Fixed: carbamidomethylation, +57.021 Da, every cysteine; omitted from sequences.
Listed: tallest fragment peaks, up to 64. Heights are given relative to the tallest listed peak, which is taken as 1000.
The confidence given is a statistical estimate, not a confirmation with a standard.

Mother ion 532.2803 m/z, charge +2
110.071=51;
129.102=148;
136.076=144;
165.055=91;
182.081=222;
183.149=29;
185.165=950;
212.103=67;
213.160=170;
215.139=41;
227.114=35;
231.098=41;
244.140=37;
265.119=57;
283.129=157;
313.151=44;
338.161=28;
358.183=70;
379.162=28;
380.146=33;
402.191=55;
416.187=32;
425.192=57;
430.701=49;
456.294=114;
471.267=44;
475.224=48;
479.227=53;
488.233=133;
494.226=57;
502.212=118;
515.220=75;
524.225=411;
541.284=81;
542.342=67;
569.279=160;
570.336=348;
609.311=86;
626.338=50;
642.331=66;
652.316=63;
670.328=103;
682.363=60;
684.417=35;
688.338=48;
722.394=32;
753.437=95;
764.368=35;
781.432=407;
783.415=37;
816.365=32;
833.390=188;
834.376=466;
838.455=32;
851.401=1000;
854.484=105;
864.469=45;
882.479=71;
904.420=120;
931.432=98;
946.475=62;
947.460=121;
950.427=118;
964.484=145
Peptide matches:
* VISRNPNTY [0.99]
Chemical formula: C46H74N14O15; Calculated monoisotopic mass: 1062.5458 Da; Protein: DDB1- and CUL4-associated factor 13 (dcaf-13, Q23494); Observed mass: 1062.546 Da; Cleavage: one end was not made by the enzyme; Residues whose order the peaks leave open: P6-N7
What each peak is: 182.08 (y1), 283.13 (y2), 494.23 (y4), 764.37 (y6), 851.40 (y7), 964.48 (y8), 213.16 (b2), 456.29 (b4), 570.34 (b5), 781.43 (b7), 882.48 (b8), 265.12 (y2-H2O), 379.16 (y3-H2O), 380.15 (y3-NH3), 833.39 (y7-H2O), 834.38 (y7-NH3), 946.48 (y8-H2O), 947.46 (y8-NH3), 864.47 (b8-H2O), 185.17 (a2), 542.34 (a5), 753.44 (a7), 854.48 (a8), 212.10 (internal NP), 244.14 (internal SR), 313.15 (internal PNT), 358.18 (internal SRN), 471.27 (internal ISRN), 136.08 (imm(Y))

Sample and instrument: The material is from Caenorhabditis elegans. Recorded for this sample: strain: syp-4::ha(ie29); gfp::cosa-1(meIs8); genotype: HA-tagged SYP-4, GFP-tagged COSA-1; material: meiotic nuclei from germline; time: young adult (48 hours after L1); medium: peptone-enriched nematode growth medium with E. coli OP50; treatment: bait: anti-HA antibody (SYP-4::HA); extract: anti-HA immunoprecipitation, in-gel digestion. Proteins were digested with chymotrypsin.